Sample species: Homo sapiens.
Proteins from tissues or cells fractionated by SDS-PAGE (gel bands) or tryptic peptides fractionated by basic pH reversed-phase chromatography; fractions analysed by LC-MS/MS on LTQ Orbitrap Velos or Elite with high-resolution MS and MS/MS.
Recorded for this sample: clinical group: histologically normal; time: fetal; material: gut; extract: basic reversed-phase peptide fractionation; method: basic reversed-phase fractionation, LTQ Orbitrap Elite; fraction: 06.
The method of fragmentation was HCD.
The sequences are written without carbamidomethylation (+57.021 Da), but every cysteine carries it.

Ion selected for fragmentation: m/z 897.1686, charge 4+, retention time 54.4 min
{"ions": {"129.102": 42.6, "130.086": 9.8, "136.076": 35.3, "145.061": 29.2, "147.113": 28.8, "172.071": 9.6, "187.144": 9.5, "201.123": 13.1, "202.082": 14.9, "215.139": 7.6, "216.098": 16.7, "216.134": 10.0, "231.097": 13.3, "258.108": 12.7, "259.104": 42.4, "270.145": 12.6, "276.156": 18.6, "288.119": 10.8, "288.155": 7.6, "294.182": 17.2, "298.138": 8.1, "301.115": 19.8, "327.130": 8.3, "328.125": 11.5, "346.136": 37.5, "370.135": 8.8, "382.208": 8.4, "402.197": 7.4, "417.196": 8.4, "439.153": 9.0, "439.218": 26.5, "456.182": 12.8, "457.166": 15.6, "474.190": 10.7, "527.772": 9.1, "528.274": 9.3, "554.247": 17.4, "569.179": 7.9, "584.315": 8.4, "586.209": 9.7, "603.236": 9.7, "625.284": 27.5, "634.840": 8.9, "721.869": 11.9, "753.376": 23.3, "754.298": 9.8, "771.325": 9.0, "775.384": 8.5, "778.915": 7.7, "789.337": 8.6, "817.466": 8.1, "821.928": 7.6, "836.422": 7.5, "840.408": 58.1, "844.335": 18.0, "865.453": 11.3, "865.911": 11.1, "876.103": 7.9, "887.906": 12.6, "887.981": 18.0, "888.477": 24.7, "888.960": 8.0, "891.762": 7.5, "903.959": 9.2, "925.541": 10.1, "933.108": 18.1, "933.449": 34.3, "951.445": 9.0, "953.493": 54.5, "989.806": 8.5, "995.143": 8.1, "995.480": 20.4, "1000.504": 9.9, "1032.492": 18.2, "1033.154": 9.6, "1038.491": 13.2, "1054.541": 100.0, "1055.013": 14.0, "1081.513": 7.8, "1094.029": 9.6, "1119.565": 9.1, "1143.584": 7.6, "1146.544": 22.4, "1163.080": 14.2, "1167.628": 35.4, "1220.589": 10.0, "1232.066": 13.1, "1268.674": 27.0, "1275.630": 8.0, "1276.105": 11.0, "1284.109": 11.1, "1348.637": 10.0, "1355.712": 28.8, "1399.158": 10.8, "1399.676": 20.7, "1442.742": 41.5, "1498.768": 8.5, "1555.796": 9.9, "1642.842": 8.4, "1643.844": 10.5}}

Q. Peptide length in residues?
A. Number of residues: 33.

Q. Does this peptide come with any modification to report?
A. No, none to report.

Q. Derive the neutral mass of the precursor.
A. 3584.645 Da, which is the difference m/z − 1.00728 multiplied by 4.

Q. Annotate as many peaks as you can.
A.
y1+ +K	147.113
y2+ +E	276.156
y3+ +Y	439.218
y4+ +D	554.247
y5+ +A	625.284
y6+ +K	753.376
y7+ +S	840.408
y8+ +L	953.493
y9+ +T	1054.541
y9++	527.772
y10+ +L	1167.628
y10++	584.315
y11+ +T	1268.674
y11++	634.840
y12+ +S	1355.712
y13+ +S	1442.742
y13++	721.869
y14+ +L	1555.796
y15+ +S	1642.842
y15++	821.928
y19++	1055.013
y21+++ +SK	775.384
y23++ +QD	1284.109
y24++ +E	1348.637
y25++ +T	1399.158
y25+++	933.108
y27+++ +SV	995.143
b2+ +SG	145.061
b3+ +N	259.104
b4+ +S	346.136
b5+ +Q	474.190
b6+ +E	603.236
b8+ +SV	789.337
y1-H2O+	129.102
y1-NH3+	130.086
b4-H2O+	328.125
b5-H2O+	456.182
b5-NH3+	457.166
b6-NH3+	586.209
b8-H2O+	771.325
GN internal	172.071
TL-CO internal	187.144
VT internal	201.123
NS internal	202.082
TL internal	215.139
SQ internal	216.098
SK internal	216.134
TE internal	231.097
QE internal	258.108
SVT-H2O internal	270.145
SVT internal	288.155
SKAD internal	402.197
ESVT internal	417.196
imm(Y)	136.076
y9++ 13C	528.274
y25+++ 13C	933.449
y27+++ 13C	995.480
y15+ 13C	1643.844

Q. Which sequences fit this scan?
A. SGNSQESVTEQDSKDSTYSLSSTLTLSKADYEK (confidence 99%)

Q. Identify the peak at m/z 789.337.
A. The ion at m/z 789.337 is b8+, corresponding to the first 8 residues (SGNSQESV), charge 1+.